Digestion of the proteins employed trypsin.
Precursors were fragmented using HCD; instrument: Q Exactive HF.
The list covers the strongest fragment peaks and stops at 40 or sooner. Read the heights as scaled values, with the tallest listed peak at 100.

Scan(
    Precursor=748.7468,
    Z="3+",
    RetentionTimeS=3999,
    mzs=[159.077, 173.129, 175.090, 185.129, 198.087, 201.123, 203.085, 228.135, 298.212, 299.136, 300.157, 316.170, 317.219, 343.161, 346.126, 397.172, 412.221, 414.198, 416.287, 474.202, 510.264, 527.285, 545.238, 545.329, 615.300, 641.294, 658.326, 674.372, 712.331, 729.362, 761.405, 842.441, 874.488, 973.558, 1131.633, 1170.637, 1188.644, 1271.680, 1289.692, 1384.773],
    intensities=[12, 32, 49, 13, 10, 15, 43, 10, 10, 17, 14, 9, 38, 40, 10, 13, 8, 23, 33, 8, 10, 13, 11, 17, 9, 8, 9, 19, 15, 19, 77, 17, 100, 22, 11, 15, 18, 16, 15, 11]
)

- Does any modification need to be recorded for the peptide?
  No modifications to list.

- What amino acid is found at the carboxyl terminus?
  Lysine, symbol K.

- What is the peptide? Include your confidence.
  AMLNDIAILTGGTVISEEVGLK, probability 99%

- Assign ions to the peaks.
  874.488 -> y8, 761.405 -> y7, 175.090 -> a2, 203.085 -> b2, 343.161 -> LND internal, 317.219 -> y3, 416.287 -> y4, 173.129 -> TV-CO internal, 414.198 -> NDIA internal, 973.558 -> y9, 674.372 -> y6, 729.362 -> b7, 1188.644 -> y12, 842.441 -> b8, 545.329 -> y5, 1271.680 -> b13, 201.123 -> TV internal, 712.331 -> b7-NH3, 1289.692 -> y13, 300.157 -> DIA internal, 185.129 -> IA internal, 159.077 -> TG internal, 1384.773 -> y14-H2O, 1131.633 -> y11, 545.238 -> b5, 346.126 -> SEE internal, 298.212 -> IAI internal, 228.135 -> LN internal, 316.170 -> b3, 658.326 -> b6, 641.294 -> b6-NH3, 474.202 -> MLND internal

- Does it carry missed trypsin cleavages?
  No.

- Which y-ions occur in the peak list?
  y3, y4, y5, y6, y7, y8, y9, y11, y12 and y13.